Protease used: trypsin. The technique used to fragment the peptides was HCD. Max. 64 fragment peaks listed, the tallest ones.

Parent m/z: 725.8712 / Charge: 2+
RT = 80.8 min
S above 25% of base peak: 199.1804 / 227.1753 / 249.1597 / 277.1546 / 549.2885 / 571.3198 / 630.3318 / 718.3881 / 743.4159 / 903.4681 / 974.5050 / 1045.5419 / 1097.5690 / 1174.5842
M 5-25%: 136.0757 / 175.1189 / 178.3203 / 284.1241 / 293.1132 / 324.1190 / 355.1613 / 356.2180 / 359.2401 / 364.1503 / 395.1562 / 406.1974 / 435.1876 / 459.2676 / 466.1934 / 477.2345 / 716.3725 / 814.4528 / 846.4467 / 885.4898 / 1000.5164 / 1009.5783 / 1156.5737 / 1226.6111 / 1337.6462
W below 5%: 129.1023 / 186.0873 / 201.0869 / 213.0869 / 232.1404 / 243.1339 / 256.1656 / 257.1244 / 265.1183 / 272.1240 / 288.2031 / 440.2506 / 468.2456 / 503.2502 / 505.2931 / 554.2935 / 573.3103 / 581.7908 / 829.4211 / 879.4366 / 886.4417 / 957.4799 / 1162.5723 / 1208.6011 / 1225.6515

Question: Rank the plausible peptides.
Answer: IYEAAGQFPDALR 99%

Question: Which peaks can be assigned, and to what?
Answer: 175.1189 y1, 288.2031 y2, 359.2401 y3, 571.3198 y5, 718.3881 y6, 846.4467 y7, 903.4681 y8, 974.5050 y9, 1045.5419 y10, 1174.5842 y11, 1337.6462 y12, 277.1546 b2, 406.1974 b3, 477.2345 b4, 554.2935 y5-NH3, 829.4211 y7-NH3, 886.4417 y8-NH3, 957.4799 y9-NH3, 1156.5737 y11-H2O, 249.1597 a2, 186.0873 internal GQ, 201.0869 internal EA, 213.0869 internal PD, 257.1244 internal AGQ, 265.1183 internal YE-CO, 272.1240 internal EAA, 284.1241 internal PDA, 293.1132 internal YE, 364.1503 internal YEA, 435.1876 internal YEAA, 136.0757 imm. Y